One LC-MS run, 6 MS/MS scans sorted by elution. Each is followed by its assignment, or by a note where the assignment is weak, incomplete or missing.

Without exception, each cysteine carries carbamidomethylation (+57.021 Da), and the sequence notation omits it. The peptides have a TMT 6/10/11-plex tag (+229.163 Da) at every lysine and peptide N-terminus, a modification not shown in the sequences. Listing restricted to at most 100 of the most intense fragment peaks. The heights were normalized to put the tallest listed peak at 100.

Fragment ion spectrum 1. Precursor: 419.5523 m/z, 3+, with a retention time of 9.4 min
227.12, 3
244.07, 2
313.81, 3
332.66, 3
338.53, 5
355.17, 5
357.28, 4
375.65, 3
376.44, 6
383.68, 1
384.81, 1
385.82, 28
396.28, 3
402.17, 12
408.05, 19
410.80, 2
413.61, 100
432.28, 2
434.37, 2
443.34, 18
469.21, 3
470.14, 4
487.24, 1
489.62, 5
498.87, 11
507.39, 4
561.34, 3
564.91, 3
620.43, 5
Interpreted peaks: no assignments
Candidate sequences: none found

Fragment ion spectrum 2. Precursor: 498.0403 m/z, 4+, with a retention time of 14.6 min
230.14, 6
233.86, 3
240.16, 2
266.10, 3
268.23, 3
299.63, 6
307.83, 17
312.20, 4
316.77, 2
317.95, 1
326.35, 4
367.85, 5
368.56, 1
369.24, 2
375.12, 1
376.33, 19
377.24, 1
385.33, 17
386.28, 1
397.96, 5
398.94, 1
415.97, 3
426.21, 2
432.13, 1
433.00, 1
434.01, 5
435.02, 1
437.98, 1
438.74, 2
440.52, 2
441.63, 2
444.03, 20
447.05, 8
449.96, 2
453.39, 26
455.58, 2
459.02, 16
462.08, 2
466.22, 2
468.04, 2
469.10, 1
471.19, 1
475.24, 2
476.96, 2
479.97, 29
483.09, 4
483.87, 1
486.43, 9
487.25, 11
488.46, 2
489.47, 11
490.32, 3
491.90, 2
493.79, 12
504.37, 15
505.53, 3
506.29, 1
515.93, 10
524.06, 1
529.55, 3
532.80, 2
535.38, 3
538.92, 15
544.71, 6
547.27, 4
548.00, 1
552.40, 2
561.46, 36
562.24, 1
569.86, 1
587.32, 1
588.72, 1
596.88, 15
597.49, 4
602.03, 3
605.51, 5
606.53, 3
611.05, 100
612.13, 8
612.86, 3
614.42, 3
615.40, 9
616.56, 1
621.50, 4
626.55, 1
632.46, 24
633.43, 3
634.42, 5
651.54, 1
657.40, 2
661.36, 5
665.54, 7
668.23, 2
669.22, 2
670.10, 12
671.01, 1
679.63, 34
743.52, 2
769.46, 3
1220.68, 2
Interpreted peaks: 376.33 -> y1 | 504.37 -> y2 | 632.46 -> y3 | 316.77 -> y3++ | 769.46 -> y4 | 385.33 -> y4++ | 621.50 -> y9++ | 670.10 -> y10++ | 326.35 -> b4++ | 447.05 -> b7++ | 561.46 -> b9++ | 611.05 -> b10++ | 679.63 -> b11++ | 453.39 -> b11+++ | 538.92 -> b13+++ | 486.43 -> y2-H2O | 487.25 -> y2-NH3 | 614.42 -> y3-H2O | 615.40 -> y3-NH3 | 634.42 -> b4-NH3 | 493.79 -> precursor-H2O++++ | 377.24 -> y1 iso1 | 505.53 -> y2 iso1 | 616.56 -> y3-NH3 iso1
Candidate sequences: {"RPPAPSGTQVHQQK": 0.99}
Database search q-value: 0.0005
Protein match: T-cell surface antigen CD2 (CD2, P06729)
Order not fixed by the main ion series: R1-A4, S6-G7, T8-Q9

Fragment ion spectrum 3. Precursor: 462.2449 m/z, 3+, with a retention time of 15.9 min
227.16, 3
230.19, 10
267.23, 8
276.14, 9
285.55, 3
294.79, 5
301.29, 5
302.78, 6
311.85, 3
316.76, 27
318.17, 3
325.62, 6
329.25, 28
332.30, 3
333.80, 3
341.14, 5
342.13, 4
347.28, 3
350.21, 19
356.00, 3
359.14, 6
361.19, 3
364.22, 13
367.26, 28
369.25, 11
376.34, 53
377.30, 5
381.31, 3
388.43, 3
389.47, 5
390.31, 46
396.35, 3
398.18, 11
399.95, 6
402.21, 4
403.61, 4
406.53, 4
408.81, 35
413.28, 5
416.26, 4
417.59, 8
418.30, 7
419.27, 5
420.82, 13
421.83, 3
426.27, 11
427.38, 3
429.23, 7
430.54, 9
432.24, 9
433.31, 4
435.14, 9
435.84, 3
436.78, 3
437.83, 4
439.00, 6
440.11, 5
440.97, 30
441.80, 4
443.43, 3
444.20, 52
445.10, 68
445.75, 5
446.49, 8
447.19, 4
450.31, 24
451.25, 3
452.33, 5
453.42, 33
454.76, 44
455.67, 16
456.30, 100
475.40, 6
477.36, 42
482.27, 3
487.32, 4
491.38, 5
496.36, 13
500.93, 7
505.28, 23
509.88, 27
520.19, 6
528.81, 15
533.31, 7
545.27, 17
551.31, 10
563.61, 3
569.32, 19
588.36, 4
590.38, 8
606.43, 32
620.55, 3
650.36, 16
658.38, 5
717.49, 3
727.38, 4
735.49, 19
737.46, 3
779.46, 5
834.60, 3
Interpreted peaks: 444.20 -> y4 | 545.27 -> y5 | 658.38 -> y6 | 398.18 -> y7++ | 590.38 -> b3 | 727.38 -> b4 | 364.22 -> b4++ | 420.82 -> b5++ | 426.27 -> y4-H2O | 329.25 -> y3 or b1 | 528.81 -> y9++ or b7++ | 456.30 -> precursor-H2O+++ | 427.38 -> y4-H2O iso1
Candidate sequences: {"VM[+15.9949]NHITDGPR": 0.98}
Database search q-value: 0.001
Protein match: E3 ubiquitin-protein ligase RNF213 (RNF213, Q63HN8)
Order not fixed by the main ion series: V1-N3, D7-R10

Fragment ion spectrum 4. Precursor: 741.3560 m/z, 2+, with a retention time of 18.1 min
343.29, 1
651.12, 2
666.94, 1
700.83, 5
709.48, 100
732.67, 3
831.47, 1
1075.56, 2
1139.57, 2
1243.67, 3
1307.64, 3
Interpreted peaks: 651.12 -> y5 | 1139.57 -> y9 | 343.29 -> b1 | 831.47 -> b5 | 1307.64 -> b9
Candidate sequences: {"INQM[+15.9949]VCNSDR": 0.90}
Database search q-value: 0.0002
Protein match: Retinoblastoma-associated protein (RB1, P06400)
Order not fixed by the main ion series: N2-V5, C6-D9

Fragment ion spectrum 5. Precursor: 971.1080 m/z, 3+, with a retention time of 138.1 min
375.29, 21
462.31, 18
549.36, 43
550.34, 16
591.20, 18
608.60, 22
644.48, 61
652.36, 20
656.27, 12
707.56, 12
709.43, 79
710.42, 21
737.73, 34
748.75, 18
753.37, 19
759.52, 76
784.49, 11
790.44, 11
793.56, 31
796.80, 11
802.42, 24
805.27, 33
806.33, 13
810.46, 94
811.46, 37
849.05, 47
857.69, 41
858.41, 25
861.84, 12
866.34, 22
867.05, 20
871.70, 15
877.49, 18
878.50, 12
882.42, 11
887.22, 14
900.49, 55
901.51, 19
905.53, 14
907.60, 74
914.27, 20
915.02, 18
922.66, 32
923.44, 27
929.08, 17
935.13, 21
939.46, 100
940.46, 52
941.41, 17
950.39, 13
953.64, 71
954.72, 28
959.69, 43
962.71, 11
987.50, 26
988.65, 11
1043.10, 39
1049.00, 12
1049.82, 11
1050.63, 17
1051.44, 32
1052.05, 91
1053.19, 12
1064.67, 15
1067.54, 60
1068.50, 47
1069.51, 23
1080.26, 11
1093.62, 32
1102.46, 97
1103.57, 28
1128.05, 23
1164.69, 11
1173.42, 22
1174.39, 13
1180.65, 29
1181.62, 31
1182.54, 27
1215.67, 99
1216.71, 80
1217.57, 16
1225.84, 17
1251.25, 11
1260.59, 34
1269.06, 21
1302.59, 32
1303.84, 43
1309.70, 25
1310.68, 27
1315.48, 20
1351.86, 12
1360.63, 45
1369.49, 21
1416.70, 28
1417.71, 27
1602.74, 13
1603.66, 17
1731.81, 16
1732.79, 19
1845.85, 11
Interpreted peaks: 375.29 -> y3 | 462.31 -> y4 | 549.36 -> y5 | 709.43 -> y6 | 810.46 -> y7 | 939.46 -> y8 | 1067.54 -> y9 | 1180.65 -> y10 | 1309.70 -> y11 | 805.27 -> y14++ | 849.05 -> y15++ | 905.53 -> y16++ | 1080.26 -> y19++ | 753.37 -> b5 | 900.49 -> b6 | 987.50 -> b7 | 1215.67 -> b9 | 1302.59 -> b10 | 1416.70 -> b11 | 737.73 -> b12++ | 1602.74 -> b13 | 1731.81 -> b14 | 866.34 -> b14++ | 1051.44 -> b17++ | 1225.84 -> b20++ | 1269.06 -> b21++ | 1369.49 -> b23++ | 882.42 -> b6-H2O | 857.69 -> b14-H2O++ | 1303.84 -> b22-H2O++ | 1102.46 -> b8 or b18++ | 550.34 -> y5 iso1 | 710.42 -> y6 iso1 | 811.46 -> y7 iso1 | 901.51 -> b6 iso1 | 940.46 -> y8 iso1 | 988.65 -> b7 iso1 | 1068.50 -> y9 iso1 | 1216.71 -> b9 iso1 | 1417.71 -> b11 iso1 | 1732.79 -> b14 iso1
Candidate sequences: {"FSSSDFSDLSNGEELQETCSSSLR": 0.99}
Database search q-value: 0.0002
Protein match: Nuclear autoantigen Sp-100 (SP100, P23497)
Order not fixed by the main ion series: F1-D5, S22-L23

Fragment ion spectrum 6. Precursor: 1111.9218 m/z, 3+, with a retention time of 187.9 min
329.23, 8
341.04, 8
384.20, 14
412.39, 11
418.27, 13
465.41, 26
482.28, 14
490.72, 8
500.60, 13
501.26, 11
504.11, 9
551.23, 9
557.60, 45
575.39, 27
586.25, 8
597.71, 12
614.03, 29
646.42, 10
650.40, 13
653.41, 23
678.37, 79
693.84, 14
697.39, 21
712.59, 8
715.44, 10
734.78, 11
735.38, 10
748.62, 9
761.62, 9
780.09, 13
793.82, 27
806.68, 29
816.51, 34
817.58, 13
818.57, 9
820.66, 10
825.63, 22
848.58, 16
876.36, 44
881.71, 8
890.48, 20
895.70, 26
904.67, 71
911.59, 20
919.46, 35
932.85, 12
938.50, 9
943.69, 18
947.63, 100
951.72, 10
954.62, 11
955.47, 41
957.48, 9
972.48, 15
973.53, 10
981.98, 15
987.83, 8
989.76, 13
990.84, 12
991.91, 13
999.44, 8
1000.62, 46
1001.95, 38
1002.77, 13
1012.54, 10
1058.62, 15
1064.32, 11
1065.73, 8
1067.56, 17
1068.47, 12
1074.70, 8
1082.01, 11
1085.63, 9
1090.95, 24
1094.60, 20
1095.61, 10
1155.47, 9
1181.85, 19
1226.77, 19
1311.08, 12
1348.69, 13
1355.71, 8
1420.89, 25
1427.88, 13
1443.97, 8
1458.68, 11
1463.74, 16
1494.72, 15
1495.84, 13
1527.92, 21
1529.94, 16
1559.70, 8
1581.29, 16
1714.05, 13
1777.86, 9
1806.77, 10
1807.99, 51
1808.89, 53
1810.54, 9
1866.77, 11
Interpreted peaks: 482.28 -> y4 | 653.41 -> y6 | 1806.77 -> y17 | 954.62 -> y18++ | 1458.68 -> y28++ | 418.27 -> b2 | 646.42 -> b4 | 816.51 -> b6 | 1000.62 -> b8 | 557.60 -> b9++ | 1226.77 -> b10 | 1355.71 -> b11 | 678.37 -> b11++ | 1527.92 -> b13 | 911.59 -> b7-H2O | 817.58 -> b6 iso1
Candidate sequences: {"MGVEAVIALLEATPDTPACVVSLNGNHAVR": 0.80}

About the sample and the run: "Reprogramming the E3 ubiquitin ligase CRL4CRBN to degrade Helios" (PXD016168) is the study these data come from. This sample is of Homo sapiens origin. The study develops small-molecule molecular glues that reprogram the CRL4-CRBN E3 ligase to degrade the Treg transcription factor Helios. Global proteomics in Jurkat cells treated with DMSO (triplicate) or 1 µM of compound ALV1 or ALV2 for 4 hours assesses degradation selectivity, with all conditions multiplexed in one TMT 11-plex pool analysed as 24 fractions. Experimental condition: run type: fraction series; strain: Jurkat; material: cells; health: T-cell acute lymphoblastic leukemia cell line; time: 4 hours; tmt channels: vehicle (DMSO) x3, ALV1 1 µM, ALV2 1 µM; fraction: 24. Protease: trypsin. Acquired on Orbitrap Fusion Lumos with CID. The fragment scans are low resolution (about ±0.5 m/z).